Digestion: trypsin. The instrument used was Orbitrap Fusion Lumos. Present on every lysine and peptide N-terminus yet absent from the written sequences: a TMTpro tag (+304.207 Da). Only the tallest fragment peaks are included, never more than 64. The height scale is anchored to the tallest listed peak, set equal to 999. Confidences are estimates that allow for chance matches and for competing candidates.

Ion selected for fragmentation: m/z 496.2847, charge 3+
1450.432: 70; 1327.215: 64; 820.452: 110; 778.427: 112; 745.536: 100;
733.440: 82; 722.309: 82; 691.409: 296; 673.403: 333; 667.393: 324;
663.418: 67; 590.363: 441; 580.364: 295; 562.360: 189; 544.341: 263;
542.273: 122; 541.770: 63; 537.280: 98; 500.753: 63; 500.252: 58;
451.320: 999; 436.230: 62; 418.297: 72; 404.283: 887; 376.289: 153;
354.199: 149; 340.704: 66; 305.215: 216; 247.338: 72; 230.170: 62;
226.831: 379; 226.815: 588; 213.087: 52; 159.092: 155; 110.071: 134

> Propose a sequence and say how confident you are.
{"VWTESEK": "99%"}

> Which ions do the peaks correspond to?
imm W: 159.092
whole tag: 305.215
a1: 376.289
b1: 404.283
y1: 451.320
y2: 580.364
b2: 590.363
a3: 663.418
y3: 667.393
b3-H2O: 673.403
b3: 691.409
y4-H2O: 778.427
b4: 820.452

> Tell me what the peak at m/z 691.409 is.
m/z 691.409 is due to b3, that is, the first 3 residues (VWT), charge 1+.